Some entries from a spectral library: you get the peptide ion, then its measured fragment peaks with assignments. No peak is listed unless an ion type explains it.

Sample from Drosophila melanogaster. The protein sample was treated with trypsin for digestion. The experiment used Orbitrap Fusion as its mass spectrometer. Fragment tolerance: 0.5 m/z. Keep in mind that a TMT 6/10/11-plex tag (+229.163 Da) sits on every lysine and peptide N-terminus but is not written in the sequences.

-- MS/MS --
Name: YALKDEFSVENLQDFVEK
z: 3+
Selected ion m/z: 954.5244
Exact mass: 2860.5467
| m/z | norm. int. | label |
| ---: | ---: | ---: |
| 376.3 | 54 | y1+ |
| 505.2 | 36 | y2+ |
| 525.6 | 34 | b5++ |
| 577.3 | 27 | b3+ |
| 590.2 | 34 | b6++ |
| 604.4 | 34 | y3+ |
| 751.5 | 100 | y4+ |
| 752.4 | 27 | y4+ 13C |
| 821.2 | 52 | b10++ |
| 866.5 | 90 | y5+ |
| 867.5 | 37 | y5+ 13C |
| 878.2 | 94 | b11++ |
| 934.4 | 81 | b12++ |
| 976.5 | 24 | y6-H2O+ |
| 977.6 | 25 | y6-NH3+ |
| 978.5 | 18 | y6-NH3+ 13C |
| 994.5 | 64 | y6+ |
| 998.7 | 42 | b13++ |
| 1049.7 | 31 | b5+ |
| 1056.0 | 54 | b14++ |
| 1107.7 | 22 | y7+ |
| 1129.6 | 45 | b15++ |
| 1179.6 | 16 | b16++ |
| 1221.7 | 46 | y8+ |
| 1222.8 | 32 | y8+ 13C |
| 1325.8 | 28 | b7+ |
Probability: 0.99